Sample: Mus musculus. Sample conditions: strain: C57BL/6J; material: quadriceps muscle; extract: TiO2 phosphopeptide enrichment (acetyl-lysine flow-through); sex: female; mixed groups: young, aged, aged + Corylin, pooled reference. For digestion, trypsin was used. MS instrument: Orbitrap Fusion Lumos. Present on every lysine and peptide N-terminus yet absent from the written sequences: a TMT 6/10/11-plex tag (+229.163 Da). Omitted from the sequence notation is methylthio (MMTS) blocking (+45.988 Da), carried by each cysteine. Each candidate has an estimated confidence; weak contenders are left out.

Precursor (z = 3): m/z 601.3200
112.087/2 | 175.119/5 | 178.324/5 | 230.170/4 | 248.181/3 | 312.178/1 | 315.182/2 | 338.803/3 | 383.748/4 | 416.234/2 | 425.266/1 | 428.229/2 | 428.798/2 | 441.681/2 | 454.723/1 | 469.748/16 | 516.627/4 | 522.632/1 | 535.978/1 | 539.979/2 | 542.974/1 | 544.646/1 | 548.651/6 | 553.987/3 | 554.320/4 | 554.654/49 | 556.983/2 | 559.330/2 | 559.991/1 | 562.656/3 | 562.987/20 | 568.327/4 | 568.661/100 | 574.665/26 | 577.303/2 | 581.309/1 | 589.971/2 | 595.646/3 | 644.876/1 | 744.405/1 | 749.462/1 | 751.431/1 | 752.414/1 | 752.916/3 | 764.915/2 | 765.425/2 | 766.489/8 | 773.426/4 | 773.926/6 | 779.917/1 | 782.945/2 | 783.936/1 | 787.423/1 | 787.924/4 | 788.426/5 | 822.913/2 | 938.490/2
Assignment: GEGRPET(+79.97)PKHR - almost certain, 99%
Modifications: phosphorylation on T7
Calculated mass: 1800.9402 Da
Bonds covered: 6 of 10
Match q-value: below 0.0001
Measured neutral mass: 1800.938 Da
Stretches of unproven order: G1-E2, G3-R4, P5-E6, P8-K9
Fragment assignments: 112.087 -> imm R-NH3; 175.119 -> y1; 230.170 -> cleaved tag; 312.178 -> y2; 315.182 -> b4++; 383.748 -> y4++; 416.234 -> b2; 425.266 -> y5-H3PO4++; 428.229 -> b6++; 469.748 -> b7-H3PO4++; 568.661 -> p-H3PO4+++; 595.646 -> p-NH3+++; 644.876 -> y9-H3PO4++; 749.462 -> y4-NH3; 766.489 -> y4; 938.490 -> b7-H3PO4